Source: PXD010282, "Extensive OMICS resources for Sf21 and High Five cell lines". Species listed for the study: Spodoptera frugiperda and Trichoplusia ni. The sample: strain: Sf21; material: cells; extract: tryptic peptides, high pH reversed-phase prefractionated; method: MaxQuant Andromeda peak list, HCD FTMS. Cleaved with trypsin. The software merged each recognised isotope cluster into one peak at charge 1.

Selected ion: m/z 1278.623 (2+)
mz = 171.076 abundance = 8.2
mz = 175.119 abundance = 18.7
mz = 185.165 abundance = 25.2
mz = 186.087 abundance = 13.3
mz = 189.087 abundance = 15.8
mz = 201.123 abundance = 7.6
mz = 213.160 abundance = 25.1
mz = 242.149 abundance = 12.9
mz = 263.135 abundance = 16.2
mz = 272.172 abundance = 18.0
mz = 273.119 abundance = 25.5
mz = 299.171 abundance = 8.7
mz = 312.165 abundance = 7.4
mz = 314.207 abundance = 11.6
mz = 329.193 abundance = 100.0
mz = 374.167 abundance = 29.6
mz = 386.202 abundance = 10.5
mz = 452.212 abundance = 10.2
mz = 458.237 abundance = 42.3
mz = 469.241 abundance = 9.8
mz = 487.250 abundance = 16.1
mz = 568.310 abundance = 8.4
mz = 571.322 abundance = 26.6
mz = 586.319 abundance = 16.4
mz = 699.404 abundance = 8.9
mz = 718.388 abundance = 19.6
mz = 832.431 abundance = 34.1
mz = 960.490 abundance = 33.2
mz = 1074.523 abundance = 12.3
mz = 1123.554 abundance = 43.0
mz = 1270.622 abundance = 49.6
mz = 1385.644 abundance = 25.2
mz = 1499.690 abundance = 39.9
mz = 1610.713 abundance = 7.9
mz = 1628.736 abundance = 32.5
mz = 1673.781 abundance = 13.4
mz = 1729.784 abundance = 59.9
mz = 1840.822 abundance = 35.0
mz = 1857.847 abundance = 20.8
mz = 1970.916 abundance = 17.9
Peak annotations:
171.076	int TS-H2O
175.119	y1
185.165	a2
186.087	int GQ
189.087	int TS
201.123	int VT
213.160	b2
242.149	int QL
272.172	y2
273.119	int SGQ
299.171	int GQL
312.165	y3-NH3
314.207	b3
329.193	y3
374.167	int TSGQ
386.202	int SGQL
458.237	y4
568.310	b6-H2O
571.322	y5
586.319	b6
699.404	b7
718.388	y6
832.431	y7
960.490	y8
1123.554	y9
1270.622	y10
1385.644	y11
1499.690	y12
1610.713	y13-H2O
1628.736	y13
1729.784	y14
1840.822	y15-NH3
1857.847	y15
1970.916	y16
Best candidate: LVTSGQLQTENDFYQNFIEGPR
Reliability: 99%
Close rivals: none in contention
Modified residues: none
Formula: C113H170N30O38
Monoisotopic mass: 2555.2292 Da
Explained intensity: 92%
Backbone bonds with an ion: 18 of 21
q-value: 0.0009
Measured neutral mass: 2555.231 Da
Residues whose order the peaks leave open: L1-V2, S4-Q6